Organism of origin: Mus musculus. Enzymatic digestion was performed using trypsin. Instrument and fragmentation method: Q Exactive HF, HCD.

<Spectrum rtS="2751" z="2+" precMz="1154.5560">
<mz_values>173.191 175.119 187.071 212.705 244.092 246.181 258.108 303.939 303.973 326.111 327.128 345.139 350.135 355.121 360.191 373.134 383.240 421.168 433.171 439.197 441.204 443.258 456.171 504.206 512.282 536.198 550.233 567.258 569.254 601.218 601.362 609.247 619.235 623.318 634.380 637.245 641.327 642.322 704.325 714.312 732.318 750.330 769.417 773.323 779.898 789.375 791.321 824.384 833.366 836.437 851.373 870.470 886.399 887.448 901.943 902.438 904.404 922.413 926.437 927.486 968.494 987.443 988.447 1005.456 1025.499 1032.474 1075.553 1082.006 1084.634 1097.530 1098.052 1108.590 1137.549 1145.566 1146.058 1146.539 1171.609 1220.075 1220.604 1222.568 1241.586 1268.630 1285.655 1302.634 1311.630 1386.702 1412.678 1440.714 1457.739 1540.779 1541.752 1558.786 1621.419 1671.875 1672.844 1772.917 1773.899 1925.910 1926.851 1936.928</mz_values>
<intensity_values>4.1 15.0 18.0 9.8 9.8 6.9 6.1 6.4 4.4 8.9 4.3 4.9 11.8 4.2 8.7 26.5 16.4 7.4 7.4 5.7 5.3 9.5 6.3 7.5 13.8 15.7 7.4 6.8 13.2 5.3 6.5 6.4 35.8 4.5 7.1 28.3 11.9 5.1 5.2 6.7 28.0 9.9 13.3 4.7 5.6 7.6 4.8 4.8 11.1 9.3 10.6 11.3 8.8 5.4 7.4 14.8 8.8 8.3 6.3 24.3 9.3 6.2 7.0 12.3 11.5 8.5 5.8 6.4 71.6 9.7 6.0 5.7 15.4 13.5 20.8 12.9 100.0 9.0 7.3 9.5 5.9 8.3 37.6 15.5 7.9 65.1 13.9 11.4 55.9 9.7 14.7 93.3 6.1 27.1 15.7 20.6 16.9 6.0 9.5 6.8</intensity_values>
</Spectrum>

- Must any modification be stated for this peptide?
  No reportable modification.

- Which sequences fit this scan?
  DAGEYTITATNPFGTKEEHVK, confident, 99%

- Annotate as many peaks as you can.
  246.181 [y2 +VK], 383.240 [y3 +H], 512.282 [y4 +E], 641.327 [y5 +E], 769.417 [y6 +K], 870.470 [y7 +T], 927.486 [y8 +G], 1171.609 [y10 +PF], 1285.655 [y11 +N], 1386.702 [y12 +T], 1457.739 [y13 +A], 1558.786 [y14 +T], 779.898 [y14 2+], 1671.875 [y15 +I], 836.437 [y15 2+], 1772.917 [y16 +T], 968.494 [y17 2+ +Y], 187.071 [b2 +DA], 244.092 [b3 +G], 373.134 [b4 +E], 536.198 [b5 +Y], 637.245 [b6 +T], 750.330 [b7 +I], 851.373 [b8 +T], 922.413 [b9 +A], 623.318 [y5-H2O], 1268.630 [y11-NH3], 1440.714 [y13-NH3], 1540.779 [y14-H2O], 1541.752 [y14-NH3], 355.121 [b4-H2O], 619.235 [b6-H2O], 732.318 [b7-H2O], 833.366 [b8-H2O], 904.404 [b9-H2O], 1005.456 [b10-H2O], 345.139 [a4], 609.247 [a6], 258.108 [internal-AGE], 350.135 [internal-GEY]